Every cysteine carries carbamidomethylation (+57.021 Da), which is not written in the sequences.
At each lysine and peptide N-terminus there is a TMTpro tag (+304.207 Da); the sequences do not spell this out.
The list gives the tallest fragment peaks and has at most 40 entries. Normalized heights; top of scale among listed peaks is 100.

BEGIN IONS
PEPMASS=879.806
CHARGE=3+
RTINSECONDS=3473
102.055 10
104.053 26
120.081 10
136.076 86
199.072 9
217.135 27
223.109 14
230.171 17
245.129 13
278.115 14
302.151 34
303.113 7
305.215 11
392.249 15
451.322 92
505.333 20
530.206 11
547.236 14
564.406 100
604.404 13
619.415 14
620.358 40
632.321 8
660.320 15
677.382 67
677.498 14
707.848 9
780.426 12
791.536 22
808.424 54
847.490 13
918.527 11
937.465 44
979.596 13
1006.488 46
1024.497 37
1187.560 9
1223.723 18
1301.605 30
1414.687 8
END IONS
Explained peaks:
y1: 451.322
y2: 564.406
y3: 677.498
y4: 791.536
y6: 979.596
y8: 1223.723
b1: 392.249
b2: 505.333
b3: 620.358
b4: 677.382
b5: 808.424
b6: 937.465
b7: 1024.497
b8: 1187.560
b9: 1301.605
b10: 1414.687
b7-H2O: 1006.488
a5: 780.426
internal PF-CO: 217.135
internal PF: 245.129
internal YN: 278.115
internal PFG: 302.151
internal GMN: 303.113
internal PFGMN: 547.236
internal PFGMNI: 660.320
imm. E: 102.055
imm. M: 104.053
imm. F: 120.081
imm. Y: 136.076
whole tag: 305.215
Top hit: SLDGMESYNLPFGMNIIK
Confidence in the match: 99%
Other candidates: none
Calculated mass: 2636.3839 Da
Backbone bonds with an ion: 15 of 17
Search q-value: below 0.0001
From protein: Solute carrier family 23 member 2 (Slc23a2, Q9EPR4)
Residues: 592-609
Precursor neutral mass: 2636.396 Da
Stretches of unproven order: P11-F12, G13-M14

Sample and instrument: The sample was sourced from Mus musculus. Sample conditions: material: medial prefrontal cortex. The protease here was trypsin. MS instrument: Orbitrap Fusion Lumos.